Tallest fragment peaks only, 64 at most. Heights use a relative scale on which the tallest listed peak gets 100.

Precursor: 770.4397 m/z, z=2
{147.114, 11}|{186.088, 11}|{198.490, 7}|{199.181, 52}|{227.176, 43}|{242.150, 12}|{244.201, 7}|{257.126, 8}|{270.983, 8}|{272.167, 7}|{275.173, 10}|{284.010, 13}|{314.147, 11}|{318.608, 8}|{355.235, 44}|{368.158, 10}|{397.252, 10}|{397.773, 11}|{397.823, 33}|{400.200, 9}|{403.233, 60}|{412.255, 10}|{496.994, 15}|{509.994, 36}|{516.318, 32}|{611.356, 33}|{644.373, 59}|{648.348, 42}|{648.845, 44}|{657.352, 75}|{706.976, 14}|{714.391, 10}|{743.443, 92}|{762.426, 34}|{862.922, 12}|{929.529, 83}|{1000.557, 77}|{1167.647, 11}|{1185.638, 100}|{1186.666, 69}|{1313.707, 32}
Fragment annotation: 147.114 y1, 275.173 y2, 403.233 y4, 516.318 y5, 644.373 y6, 743.443 y7, 929.529 y8, 1000.557 y9, 1185.638 y11, 1313.707 y12, 657.352 y12 2+, 227.176 b2, 355.235 b3, 412.255 b4, 611.356 b6, 648.845 y12-NH3 2+, 199.181 a2, 186.088 int QG, 242.150 int LQ, 257.126 int GQA, 314.147 int QGQ
Candidate: LLQGQAWVQLGAQK, firm
Mods: none; Formula: C70H114N20O19; Calculated monoisotopic mass: 1538.8569 Da; Precursor error: +5.2 ppm; Protein match: Fanconi anemia group G protein (FANCG, O15287); Protein positions: 457-470; Organism: Homo sapiens; Precursor neutral mass: 1538.865 Da; Order not shown by the fragments: G11-A12

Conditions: Sample organism: Homo sapiens. How were the ions fragmented? By HCD.